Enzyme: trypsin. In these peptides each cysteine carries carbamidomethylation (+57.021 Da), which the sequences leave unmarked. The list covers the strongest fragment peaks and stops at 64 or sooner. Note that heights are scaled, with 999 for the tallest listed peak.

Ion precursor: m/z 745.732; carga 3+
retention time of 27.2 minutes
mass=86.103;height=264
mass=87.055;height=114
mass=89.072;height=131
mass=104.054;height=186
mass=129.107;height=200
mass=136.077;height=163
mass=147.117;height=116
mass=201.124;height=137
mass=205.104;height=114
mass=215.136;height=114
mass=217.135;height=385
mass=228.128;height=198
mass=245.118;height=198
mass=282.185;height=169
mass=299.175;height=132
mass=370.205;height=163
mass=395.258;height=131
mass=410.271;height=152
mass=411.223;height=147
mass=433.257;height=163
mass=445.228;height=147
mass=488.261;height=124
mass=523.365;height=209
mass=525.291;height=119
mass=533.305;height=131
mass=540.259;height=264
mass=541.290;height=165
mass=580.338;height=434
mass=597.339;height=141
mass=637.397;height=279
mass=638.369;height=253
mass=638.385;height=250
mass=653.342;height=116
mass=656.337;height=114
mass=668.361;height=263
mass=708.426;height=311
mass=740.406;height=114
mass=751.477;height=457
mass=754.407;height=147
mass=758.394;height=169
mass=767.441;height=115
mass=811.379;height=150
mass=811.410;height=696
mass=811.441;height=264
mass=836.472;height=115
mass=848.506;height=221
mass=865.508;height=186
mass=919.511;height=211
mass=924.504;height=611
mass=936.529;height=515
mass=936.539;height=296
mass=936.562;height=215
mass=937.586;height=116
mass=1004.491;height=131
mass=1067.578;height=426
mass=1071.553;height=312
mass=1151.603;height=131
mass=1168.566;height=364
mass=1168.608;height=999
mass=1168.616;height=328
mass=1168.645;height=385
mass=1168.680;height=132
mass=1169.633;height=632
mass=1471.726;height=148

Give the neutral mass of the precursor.
Using (m/z − 1.00728) × 3, the mass is 2234.174 Da.

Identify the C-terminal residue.
Residue: lysine (K).

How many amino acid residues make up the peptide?
20 residues in total.

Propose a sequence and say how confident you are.
DIKPLALNAMPFLGTLETYK
Assignment confidence: 99%
Close rivals: nothing close

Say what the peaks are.
87.055	imm(N)
104.054	imm(M)
136.077	imm(Y)
201.124	a2
370.205	internal ALNA
410.271	internal KPLA
411.223	y3
433.257	b8++
445.228	internal TLET
525.291	b10-H2O++
540.259	y4
580.338	internal PLALNA
638.385	b6
653.342	y5
751.477	b7
754.407	y6
811.410	y7
865.508	b8
919.511	b9-NH3
924.504	y8
936.562	b9
1067.578	b10
1071.553	y9
1151.603	y10-NH3
1168.616	y10

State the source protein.
tRNA-specific 2-thiouridylase MnmA (mnmA, O25893, Helicobacter pylori), residues 166 to 185.

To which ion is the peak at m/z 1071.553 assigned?
It is y9 at m/z 1071.553: the last 9 residues (FLGTLETYK), charge 1+.

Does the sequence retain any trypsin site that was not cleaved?
There are none.